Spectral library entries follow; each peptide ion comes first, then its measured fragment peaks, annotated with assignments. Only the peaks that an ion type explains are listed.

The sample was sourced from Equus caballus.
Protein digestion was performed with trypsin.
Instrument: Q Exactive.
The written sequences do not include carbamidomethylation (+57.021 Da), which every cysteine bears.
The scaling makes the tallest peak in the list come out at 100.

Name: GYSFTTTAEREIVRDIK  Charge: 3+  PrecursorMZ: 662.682
120.081	33	Imm-F
129.102	17	y1-H2O
130.086	8	y1-NH3
136.076	100	Imm-Y
147.113	14	y1
193.097	97	a2
207.112	22	int SF-CO
221.092	20	b2
235.107	7	int SF
251.102	3	int YS
260.196	10	y2
290.113	7	b3-H2O
308.123	8	b3
514.813	5	y8^2
665.378	7	y11^2
707.391	3	y12-NH3^2
715.900	13	y12^2
757.914	6	y13-NH3^2
766.423	20	y13^2
766.925	22	y13^2 iso1
831.452	4	y14-NH3^2
839.959	14	y14^2
874.466	5	y15-H2O^2
874.968	12	y15-NH3^2
883.473	40	y15^2
Estimated confidence: 0.99